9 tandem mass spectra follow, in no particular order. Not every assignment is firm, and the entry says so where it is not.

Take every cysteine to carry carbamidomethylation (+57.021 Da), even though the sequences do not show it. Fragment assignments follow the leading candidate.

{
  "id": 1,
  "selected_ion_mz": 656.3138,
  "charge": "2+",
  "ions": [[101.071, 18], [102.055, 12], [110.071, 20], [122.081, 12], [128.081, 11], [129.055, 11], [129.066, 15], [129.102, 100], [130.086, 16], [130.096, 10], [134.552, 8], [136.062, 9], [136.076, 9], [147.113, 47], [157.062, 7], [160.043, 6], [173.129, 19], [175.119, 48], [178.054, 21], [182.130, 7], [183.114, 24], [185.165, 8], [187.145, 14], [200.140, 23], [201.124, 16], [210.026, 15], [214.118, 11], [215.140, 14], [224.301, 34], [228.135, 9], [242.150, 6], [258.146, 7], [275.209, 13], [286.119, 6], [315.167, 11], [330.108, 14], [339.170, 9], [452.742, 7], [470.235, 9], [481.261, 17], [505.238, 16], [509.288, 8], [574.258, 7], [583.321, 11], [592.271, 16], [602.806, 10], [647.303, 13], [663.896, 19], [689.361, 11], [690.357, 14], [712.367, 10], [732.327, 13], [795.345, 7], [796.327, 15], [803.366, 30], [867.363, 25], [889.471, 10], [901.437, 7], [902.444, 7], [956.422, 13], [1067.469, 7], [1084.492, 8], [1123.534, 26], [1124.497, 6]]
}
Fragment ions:
mz,ion
147.113,y1
470.235,y4
583.321,y5
712.367,y6
956.422,y8
1084.492,y9
228.135,b2
129.102,y1-H2O
130.086,y1-NH3
258.146,y2-H2O
1067.469,y9-NH3
339.170,b3-NH3
574.258,b10-H2O²⁺
101.071,a1
200.140,a2
647.303,precursor-H2O²⁺
102.055,imm E
110.071,imm H
Peptide candidates: {"QVQDEELGHEK": 0.99}
Precursor mass error: +2.1 ppm
Protein match: Transcription initiation factor TFIID subunit 2 (TAF2, P23255)
Taxon: Saccharomyces cerevisiae
Precursor neutral mass: 1310.613 Da

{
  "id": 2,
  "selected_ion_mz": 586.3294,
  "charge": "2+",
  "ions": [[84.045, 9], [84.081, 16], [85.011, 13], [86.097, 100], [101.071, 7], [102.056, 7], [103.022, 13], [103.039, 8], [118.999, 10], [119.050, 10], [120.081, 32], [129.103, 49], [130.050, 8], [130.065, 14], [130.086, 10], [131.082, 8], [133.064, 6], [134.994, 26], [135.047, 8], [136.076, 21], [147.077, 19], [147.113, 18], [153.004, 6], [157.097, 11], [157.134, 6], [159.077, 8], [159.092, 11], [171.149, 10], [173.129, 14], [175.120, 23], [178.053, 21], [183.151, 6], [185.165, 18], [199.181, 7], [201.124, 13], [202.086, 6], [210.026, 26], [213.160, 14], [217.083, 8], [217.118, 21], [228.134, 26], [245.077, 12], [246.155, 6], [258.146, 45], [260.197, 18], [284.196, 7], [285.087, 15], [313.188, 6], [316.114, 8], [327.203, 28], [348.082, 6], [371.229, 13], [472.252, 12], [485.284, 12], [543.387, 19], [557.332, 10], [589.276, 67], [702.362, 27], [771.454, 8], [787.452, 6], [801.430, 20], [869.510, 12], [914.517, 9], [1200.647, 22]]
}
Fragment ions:
mz,ion
147.113,y1
589.276,y6
702.362,y7
801.430,y8
914.517,y9
258.146,b3
371.229,b4
129.103,y1-H2O
130.086,y1-NH3
284.196,internal-GII
84.081,imm K-NH3
86.097,imm L/I
Peptide candidates: {"SGIIVLPCGAGK": 0.90}
Precursor mass error: +1.0 ppm
Precursor neutral mass: 1170.644 Da

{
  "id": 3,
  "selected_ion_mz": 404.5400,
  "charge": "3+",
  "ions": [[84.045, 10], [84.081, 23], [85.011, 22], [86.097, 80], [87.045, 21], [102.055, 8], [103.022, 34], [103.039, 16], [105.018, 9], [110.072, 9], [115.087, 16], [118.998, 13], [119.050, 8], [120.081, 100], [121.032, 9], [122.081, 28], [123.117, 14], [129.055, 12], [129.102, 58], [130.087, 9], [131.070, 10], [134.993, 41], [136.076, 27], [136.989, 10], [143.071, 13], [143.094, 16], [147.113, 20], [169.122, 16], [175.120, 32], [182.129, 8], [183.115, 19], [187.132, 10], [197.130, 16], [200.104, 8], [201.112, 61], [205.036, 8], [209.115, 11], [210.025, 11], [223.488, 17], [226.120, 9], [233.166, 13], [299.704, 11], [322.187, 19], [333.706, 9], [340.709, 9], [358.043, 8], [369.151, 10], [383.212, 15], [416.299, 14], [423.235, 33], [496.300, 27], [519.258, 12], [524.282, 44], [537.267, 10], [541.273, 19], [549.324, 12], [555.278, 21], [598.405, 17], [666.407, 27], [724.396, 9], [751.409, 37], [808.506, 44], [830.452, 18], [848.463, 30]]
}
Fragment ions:
mz,ion
147.113,y1
541.273,y5
751.409,y7
848.463,y8
129.102,y1-H2O
130.087,y1-NH3
830.452,y8-H2O
102.055,a1
84.045,imm E-H2O
84.081,imm K-NH3
86.097,imm L/I
110.072,imm H
120.081,imm F
Peptide candidates: {"ESFPPLAEGHK": 0.90}
Precursor mass error: -0.1 ppm
Protein match: Guanine nucleotide exchange factor SRM1 (SRM1, P21827)
Taxon: Saccharomyces cerevisiae
Precursor neutral mass: 1210.598 Da

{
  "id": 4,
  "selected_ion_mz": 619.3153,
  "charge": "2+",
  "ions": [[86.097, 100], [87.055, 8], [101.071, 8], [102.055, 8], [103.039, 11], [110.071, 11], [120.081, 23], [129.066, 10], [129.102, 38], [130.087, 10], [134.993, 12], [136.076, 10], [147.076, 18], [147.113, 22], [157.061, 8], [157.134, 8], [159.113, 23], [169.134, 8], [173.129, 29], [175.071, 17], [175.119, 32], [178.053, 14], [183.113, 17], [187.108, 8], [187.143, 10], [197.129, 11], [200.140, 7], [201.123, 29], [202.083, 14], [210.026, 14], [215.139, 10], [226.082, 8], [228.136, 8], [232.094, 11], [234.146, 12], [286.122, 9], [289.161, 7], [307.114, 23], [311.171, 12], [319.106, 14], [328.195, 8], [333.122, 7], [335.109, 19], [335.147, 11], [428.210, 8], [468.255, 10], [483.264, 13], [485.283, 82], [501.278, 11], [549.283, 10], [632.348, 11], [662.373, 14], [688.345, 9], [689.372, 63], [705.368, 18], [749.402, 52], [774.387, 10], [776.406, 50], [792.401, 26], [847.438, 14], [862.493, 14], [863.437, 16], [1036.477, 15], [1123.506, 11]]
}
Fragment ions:
mz,ion
147.113,y1
234.146,y2
549.283,y5
662.373,y6
749.402,y7
862.493,y8
175.071,b2
129.102,y1-H2O
130.087,y1-NH3
157.061,b2-H2O
147.076,a2
86.097,imm L/I
87.055,imm N
Peptide candidates: {"SSSNLSLDSLSK": 0.99}
Precursor mass error: -3.0 ppm
Protein match: RNA-binding protein PIN4 (PIN4, P34217)
Taxon: Saccharomyces cerevisiae
Precursor neutral mass: 1236.616 Da

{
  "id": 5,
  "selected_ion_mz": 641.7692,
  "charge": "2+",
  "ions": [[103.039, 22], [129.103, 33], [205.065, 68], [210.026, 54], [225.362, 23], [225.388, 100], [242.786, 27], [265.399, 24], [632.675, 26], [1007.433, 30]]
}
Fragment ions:
mz,ion
1007.433,y9
205.065,b2
Peptide candidates: {"M[+15.9949]GANNDTEGTTR": 0.60}
Precursor neutral mass: 1281.524 Da

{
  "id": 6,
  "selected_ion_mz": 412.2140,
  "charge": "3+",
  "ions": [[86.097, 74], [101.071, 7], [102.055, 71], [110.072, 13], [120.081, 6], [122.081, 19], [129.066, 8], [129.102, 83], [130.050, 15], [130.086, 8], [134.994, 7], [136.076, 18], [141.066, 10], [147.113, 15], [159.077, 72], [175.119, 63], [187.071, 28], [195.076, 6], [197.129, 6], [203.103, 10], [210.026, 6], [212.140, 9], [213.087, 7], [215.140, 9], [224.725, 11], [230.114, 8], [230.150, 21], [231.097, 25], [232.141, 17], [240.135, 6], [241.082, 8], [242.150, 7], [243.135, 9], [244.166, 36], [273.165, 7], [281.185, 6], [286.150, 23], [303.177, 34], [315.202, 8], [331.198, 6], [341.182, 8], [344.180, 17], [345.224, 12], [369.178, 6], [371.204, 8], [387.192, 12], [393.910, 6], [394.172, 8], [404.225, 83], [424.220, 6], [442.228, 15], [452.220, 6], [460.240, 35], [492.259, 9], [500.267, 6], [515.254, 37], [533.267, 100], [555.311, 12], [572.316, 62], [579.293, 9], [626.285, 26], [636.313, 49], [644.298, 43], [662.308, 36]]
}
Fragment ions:
mz,ion
175.119,y1
303.177,y2
404.225,y3
533.267,y4
662.308,y5
230.150,b2
331.198,b3
460.240,b4
286.150,y2-NH3
515.254,y4-H2O
644.298,y5-H2O
212.140,b2-H2O
442.228,b4-H2O
555.311,b5-H2O
203.103,internal-TE-CO
213.087,internal-TE-H2O
215.140,internal-EL-CO
230.114,internal-TQ
231.097,internal-TE
243.135,internal-EL
344.180,internal-TEL
86.097,imm L/I
101.071,imm Q
102.055,imm E
Peptide candidates: {"TKTELEETQR": 0.99}
Precursor mass error: +0.1 ppm
Protein match: Oxysterol-binding protein homolog 4 (KES1, P35844)
Taxon: Saccharomyces cerevisiae
Precursor neutral mass: 1233.620 Da

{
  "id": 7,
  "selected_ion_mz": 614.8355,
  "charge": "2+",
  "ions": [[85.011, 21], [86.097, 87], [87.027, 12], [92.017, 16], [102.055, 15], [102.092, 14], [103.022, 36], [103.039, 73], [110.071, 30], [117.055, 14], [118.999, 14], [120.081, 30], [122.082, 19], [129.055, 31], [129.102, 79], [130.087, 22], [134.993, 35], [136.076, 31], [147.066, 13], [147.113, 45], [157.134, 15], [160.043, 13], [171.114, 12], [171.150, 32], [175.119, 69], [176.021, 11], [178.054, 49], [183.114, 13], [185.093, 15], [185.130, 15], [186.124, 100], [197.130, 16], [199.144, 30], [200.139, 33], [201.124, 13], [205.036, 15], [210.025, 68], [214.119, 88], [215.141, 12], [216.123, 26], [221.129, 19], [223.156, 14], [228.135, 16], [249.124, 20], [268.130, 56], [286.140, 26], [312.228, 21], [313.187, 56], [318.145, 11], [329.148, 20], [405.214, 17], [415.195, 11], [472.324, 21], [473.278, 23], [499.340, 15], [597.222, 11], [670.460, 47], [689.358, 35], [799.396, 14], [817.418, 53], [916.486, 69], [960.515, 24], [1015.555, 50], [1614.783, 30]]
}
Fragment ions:
mz,ion
175.119,y1
689.358,y6
817.418,y7
916.486,y8
1015.555,y9
214.119,b2
313.187,b3
186.124,a2
86.097,imm L/I
Peptide candidates: {"NVVVQTDGQLR": 0.99}
Precursor mass error: -0.6 ppm
Protein match: Glutamate synthase [NADH] (GLT1, Q12680)
Taxon: Saccharomyces cerevisiae
Precursor neutral mass: 1227.656 Da

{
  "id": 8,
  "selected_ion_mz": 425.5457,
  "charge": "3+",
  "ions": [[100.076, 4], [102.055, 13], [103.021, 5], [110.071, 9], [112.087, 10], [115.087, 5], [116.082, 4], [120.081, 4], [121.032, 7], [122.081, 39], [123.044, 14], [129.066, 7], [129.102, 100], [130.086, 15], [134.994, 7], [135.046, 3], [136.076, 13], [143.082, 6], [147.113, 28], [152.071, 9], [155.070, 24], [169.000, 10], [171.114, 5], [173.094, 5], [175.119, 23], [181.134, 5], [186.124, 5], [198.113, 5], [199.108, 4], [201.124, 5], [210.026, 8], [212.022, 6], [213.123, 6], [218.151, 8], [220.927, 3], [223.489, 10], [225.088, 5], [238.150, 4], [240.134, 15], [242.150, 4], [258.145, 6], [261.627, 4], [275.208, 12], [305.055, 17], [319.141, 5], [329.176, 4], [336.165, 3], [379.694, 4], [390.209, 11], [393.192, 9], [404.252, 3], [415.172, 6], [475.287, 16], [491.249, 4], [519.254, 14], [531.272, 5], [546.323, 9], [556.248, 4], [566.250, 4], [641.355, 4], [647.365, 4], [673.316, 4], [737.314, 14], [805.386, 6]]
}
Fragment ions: -
Peptide candidates: no confident match
Precursor neutral mass: 1273.615 Da

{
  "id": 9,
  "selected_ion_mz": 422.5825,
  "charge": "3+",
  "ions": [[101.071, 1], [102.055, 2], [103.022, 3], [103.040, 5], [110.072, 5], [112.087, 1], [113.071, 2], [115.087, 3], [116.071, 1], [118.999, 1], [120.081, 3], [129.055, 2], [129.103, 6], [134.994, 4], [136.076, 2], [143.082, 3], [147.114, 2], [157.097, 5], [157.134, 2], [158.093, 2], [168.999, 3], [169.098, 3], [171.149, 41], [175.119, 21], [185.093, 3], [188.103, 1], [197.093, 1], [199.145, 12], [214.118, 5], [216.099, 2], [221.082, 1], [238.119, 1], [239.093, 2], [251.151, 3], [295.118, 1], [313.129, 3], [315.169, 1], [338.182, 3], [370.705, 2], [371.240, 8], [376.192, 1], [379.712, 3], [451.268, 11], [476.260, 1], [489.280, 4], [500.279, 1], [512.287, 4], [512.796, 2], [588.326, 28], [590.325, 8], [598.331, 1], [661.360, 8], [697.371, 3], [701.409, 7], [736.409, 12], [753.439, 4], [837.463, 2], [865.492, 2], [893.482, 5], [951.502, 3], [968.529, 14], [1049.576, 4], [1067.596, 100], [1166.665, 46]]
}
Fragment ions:
mz,ion
175.119,y1
371.240,y3
500.279,y4
753.439,y6
968.529,y8
1067.596,y9
1166.665,y10
199.145,b2
158.093,y1-NH3
736.409,y6-NH3
837.463,y7-NH3
951.502,y8-NH3
476.260,y8-NH3²⁺
171.149,a2
188.103,internal-NT-CO
214.118,internal-VN
216.099,internal-NT
315.169,internal-VNT
102.055,imm E
112.087,imm R-NH3
Peptide candidates: {"VVVNTPREPVR": 0.99}
Precursor mass error: +0.4 ppm
Protein match: Nucleolar protein NET1 (NET1, P47035)
Taxon: Saccharomyces cerevisiae
Precursor neutral mass: 1264.726 Da

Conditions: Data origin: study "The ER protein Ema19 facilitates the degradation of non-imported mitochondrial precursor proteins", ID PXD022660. Species in the dataset: Chlamydomonas reinhardtii and Saccharomyces cerevisiae. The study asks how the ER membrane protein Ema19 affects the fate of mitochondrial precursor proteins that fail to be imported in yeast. Yeast grown in full glucose medium, glass-bead lysis, GFP-Trap pull-down, on-bead trypsin digest, C18 stage tips; 30 cm C18 column, 90 min gradient, Q Exactive HF, data-dependent top15 HCD. The proteins were cleaved with trypsin. The mass spectrometer was Q Exactive HF. Processing: isotope clusters collapsed and converted to charge 1; other peaks left as measured.